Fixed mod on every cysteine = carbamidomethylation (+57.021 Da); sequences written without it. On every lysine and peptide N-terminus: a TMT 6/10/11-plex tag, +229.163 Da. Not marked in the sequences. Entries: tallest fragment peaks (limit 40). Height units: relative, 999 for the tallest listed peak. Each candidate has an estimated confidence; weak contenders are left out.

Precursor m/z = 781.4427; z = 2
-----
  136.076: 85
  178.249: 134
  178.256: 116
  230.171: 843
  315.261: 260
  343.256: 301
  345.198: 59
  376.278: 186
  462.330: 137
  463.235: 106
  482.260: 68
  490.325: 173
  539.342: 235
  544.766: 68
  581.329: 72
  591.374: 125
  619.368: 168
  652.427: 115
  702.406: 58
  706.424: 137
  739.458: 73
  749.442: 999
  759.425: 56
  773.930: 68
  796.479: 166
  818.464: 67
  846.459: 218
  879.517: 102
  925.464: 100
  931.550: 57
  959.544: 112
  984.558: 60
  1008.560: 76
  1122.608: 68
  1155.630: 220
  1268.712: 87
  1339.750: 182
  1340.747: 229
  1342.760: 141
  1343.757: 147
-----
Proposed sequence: LFEM[Oxidation]GSIYK [high]
PTMs: oxidation on M4; Precursor mass error: +5.2 ppm; Matched intensity: 72%; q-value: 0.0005; Protein match: Phenylalanine--tRNA ligase beta subunit (pheT, B8G0L9); Location: 575-583; Measured neutral mass: 1560.871 Da; Order taken from the database: none
Labelled peaks: parent-CH4SO^2 at 749.442 | whole tag at 230.171 | b1 at 343.256 | a1 at 315.261 | y2 at 539.342 | y8-CH4SO at 1155.630 | b6-CH4SO at 846.459 | y1 at 376.278 | b2 at 490.325 | b3 at 619.368 | y5 at 796.479 | a2 at 462.330 | a3 at 591.374 | y3 at 652.427 | b7-CH4SO at 959.544 | y6-CH4SO at 879.517 | imm. Y at 136.076 | y7-CH4SO at 1008.560 | y4 at 739.458 | b8-CH4SO at 1122.608 | b4-CH4SO at 702.406 | b5-CH4SO at 759.425

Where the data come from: The sample comes from Desulfitobacterium hafniense DCB-2. The sample was digested using trypsin. Precursors were fragmented using HCD; instrument: Orbitrap Fusion Lumos.